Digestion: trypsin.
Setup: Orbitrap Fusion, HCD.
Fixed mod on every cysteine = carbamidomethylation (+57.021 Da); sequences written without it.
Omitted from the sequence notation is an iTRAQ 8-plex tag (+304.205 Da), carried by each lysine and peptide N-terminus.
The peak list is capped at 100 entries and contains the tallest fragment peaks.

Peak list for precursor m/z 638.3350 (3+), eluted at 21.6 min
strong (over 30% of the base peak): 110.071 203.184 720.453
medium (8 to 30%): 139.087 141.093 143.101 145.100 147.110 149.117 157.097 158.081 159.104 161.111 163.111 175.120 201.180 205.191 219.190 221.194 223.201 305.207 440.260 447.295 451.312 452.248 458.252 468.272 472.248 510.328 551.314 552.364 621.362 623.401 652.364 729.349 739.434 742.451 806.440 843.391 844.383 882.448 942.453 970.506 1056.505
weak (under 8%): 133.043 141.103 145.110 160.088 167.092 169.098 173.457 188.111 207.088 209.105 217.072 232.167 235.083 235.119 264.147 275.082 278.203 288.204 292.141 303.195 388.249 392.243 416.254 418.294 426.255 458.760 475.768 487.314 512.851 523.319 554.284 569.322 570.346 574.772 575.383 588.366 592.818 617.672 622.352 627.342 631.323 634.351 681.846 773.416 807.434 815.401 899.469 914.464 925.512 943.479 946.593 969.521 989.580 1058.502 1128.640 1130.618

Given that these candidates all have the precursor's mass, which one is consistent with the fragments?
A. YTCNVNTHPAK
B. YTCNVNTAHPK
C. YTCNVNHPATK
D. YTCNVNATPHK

Option: C; peptide: YTCNVNHPATK.

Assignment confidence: good, 90%
Ions assigned:
- imm(H), 110.071
- imm(C(cam)), 133.043
- y3-H2O^2, 303.195
- y1, 451.312
- b1, 468.272
- b2-H2O, 551.314
- y2, 552.364
- b2, 569.322
- y3, 623.401
- y4, 720.453
- b3, 729.349
- a4, 815.401
- b4, 843.391
- a5, 914.464
- b5, 942.453
- b6, 1056.505